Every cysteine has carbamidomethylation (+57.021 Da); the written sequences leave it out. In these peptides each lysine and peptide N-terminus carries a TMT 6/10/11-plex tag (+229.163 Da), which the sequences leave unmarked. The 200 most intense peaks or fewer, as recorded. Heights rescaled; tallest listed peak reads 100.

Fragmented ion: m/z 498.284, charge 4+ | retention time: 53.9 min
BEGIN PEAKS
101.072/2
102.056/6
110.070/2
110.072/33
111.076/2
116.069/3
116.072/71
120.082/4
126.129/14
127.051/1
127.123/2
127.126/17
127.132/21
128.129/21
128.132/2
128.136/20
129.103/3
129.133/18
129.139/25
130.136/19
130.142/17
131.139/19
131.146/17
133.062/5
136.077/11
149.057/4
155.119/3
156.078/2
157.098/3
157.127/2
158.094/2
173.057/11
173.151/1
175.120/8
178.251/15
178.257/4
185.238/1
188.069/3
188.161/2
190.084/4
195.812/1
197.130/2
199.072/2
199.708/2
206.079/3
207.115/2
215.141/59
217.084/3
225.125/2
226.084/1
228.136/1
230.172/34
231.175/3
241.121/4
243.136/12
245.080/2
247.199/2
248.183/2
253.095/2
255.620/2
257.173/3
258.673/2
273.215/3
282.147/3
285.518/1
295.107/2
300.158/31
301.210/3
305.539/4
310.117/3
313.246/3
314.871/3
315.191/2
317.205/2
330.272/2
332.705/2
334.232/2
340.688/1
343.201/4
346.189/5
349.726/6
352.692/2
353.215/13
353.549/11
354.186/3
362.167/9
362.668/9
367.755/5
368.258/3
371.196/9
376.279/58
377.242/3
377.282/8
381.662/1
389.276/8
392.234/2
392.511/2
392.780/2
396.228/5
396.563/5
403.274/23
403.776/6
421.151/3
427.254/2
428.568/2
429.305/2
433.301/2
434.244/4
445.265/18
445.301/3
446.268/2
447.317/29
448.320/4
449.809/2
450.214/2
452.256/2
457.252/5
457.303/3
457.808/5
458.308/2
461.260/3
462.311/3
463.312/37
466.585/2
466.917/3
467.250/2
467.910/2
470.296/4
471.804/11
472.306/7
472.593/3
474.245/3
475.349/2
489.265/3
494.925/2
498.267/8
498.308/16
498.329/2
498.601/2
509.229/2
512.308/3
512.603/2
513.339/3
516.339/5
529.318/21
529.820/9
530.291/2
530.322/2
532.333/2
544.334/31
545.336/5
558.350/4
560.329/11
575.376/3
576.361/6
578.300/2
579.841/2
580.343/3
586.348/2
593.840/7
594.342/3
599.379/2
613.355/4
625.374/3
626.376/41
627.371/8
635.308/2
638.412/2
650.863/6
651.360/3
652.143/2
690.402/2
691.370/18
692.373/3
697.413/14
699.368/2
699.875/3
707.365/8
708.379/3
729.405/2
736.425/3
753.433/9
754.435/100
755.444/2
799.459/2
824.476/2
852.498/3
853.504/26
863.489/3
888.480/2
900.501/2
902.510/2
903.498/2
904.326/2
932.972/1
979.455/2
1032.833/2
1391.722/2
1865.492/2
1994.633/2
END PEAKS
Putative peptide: FKAHDENNEAK
Estimated confidence: 99%
PTMs: only the fixed ones; Monoisotopic mass: 1989.0888 Da; Matched intensity: 38%; Bonds covered: 10 of 10; From protein: Small ribosomal subunit protein uS17 (rpsQ, B8G1X5); Location: 45-55; Measured neutral mass: 1989.107 Da
Annotated peaks: [(376.279, "y1"), (230.172, "cleaved tag"), (110.072, "imm(H)"), (447.317, "y2"), (129.139, "reporter"), (403.274, "b3++"), (529.318, "b5++"), (127.132, "reporter"), (128.129, "reporter"), (128.136, "reporter"), (130.136, "reporter"), (131.139, "reporter"), (129.133, "reporter"), (130.142, "reporter"), (131.146, "reporter"), (127.126, "reporter"), (126.129, "reporter"), (353.215, "b5+++"), (471.804, "b4++"), (353.549, "b5+++ iso1"), (529.820, "b5++ iso1"), (377.282, "y1 iso1"), (593.840, "b6++"), (472.306, "b4++ iso1"), (102.056, "imm(E)"), (576.361, "y3"), (650.863, "b7++"), (403.776, "b3++ iso1"), (396.228, "b6+++"), (396.563, "b6+++ iso1"), (367.755, "b2++"), (448.320, "y2 iso1"), (558.350, "y3-H2O"), (120.082, "imm(F)"), (434.244, "b7+++"), (651.360, "b7++ iso1"), (231.175, "cleaved tag iso1"), (594.342, "b6++ iso1"), (314.871, "b4+++"), (699.875, "b8-NH3++ iso1"), (377.242, "b1"), (368.258, "b2++ iso1"), (699.368, "b8-NH3++"), (111.076, "imm(H) iso1"), (429.305, "y2-H2O"), (690.402, "y4"), (128.132, "reporter"), (127.123, "reporter"), (530.322, "b5++ iso2")]

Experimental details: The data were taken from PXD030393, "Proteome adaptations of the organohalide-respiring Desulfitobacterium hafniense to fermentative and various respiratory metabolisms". The sample under study is from Desulfitobacterium hafniense DCB-2. Conditions of this sample: strain: DCB-2; material: cells; extract: OFF-Gel peptide fraction; fraction: 05. Proteolysis was carried out with trypsin. The spectra come from Orbitrap Fusion Lumos, and fragmentation was by HCD.